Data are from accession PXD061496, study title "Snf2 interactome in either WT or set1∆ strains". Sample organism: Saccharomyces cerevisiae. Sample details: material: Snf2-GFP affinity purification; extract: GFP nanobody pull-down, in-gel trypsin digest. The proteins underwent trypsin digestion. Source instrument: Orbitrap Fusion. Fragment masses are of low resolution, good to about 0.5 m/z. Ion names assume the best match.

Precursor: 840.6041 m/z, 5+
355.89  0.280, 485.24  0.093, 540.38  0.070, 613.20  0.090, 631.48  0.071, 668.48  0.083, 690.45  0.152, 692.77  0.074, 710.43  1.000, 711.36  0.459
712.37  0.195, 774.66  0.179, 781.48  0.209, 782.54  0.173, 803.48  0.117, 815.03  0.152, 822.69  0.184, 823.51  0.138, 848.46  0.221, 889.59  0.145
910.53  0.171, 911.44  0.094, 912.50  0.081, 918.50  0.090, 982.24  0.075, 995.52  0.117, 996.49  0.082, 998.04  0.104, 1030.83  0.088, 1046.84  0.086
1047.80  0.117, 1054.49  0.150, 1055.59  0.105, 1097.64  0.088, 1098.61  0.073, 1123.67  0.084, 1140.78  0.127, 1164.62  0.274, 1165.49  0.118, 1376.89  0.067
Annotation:
485.24,y3 +FYR
710.43,y5 +PQ
355.89,y5(2+)
781.48,y6 +A
910.53,y7 +E
774.66,y13(2+)
1030.83,b28(3+)
1097.64,b30(3+) +SI
982.24,b18-NH3(2+)
1054.49,b9 or y18(2+)
711.36,y5 isotope
911.44,y7 isotope
Best hit: NPFNKPNIETGENHN(+0.98)GQSISNENDVKPISIEAPQFYR
Chance of being right: 0.30
Alternative assignments: N(+0.98)PFNKPNIETGENHNGQSISNENDVKPISIEAPQFYR [0.15]; NPFNKPNIETGENHNGQSISNEN(+0.98)DVKPISIEAPQFYR [0.10]; NPFN(+0.98)KPNIETGENHNGQSISNENDVKPISIEAPQFYR [0.05]; something unlisted [0.40]
The fragments leave the site open.